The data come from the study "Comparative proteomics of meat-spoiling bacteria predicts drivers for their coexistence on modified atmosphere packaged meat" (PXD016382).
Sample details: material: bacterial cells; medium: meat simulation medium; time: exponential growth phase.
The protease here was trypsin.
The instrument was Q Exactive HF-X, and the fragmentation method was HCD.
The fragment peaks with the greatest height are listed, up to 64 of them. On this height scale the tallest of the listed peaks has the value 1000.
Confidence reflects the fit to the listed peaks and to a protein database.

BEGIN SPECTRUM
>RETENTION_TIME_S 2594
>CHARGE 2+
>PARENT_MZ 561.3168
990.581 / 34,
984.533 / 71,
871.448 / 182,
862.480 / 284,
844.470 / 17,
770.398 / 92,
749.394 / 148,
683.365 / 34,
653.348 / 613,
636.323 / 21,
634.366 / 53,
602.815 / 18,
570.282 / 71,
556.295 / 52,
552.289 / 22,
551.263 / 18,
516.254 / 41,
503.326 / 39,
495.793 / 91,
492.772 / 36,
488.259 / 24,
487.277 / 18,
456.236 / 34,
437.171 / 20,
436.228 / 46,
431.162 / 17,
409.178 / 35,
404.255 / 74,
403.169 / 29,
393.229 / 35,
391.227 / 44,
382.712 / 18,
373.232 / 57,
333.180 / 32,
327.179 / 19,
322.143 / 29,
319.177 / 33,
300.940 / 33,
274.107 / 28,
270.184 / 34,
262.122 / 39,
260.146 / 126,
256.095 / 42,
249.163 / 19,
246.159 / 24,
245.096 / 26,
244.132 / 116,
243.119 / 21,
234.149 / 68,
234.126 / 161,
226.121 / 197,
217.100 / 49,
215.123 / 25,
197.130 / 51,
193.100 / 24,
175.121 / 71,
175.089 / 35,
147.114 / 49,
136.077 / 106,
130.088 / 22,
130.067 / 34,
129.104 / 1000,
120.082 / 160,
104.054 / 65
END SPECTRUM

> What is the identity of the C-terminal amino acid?
That is lysine (K).

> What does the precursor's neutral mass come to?
(m/z − 1.00728) × 2 = 1120.619 Da.

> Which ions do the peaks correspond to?
  147.114 y1 +K
  234.149 y2 +S
  404.255 y4 +GI
  503.326 y5 +V
  634.366 y6 +M
  749.394 y7 +D
  862.480 y8 +I
  990.581 y9 +K
  495.793 y9 2+
  260.146 b2 +MK
  373.232 b3 +I
  488.259 b4 +D
  129.104 y1-H2O
  130.088 y1-NH3
  844.470 y8-H2O
  487.277 y9-NH3 2+
  243.119 b2-NH3
  871.448 b8-NH3
  436.228 b8-NH3 2+
  270.184 int(VGI)
  403.169 int(DMVG)
  104.054 imm(M)

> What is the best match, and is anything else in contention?
MKIDMVGISK
Reliability: 0.90
Other candidates: none in contention
Probable co-eluting peptide: NFDTGYITSINHSGR (3+, m/z 561.28): y1 175.121, b2 262.122, y3 319.177, y4 456.236, y5 570.282, y6 683.365, y7 770.398, y9 984.533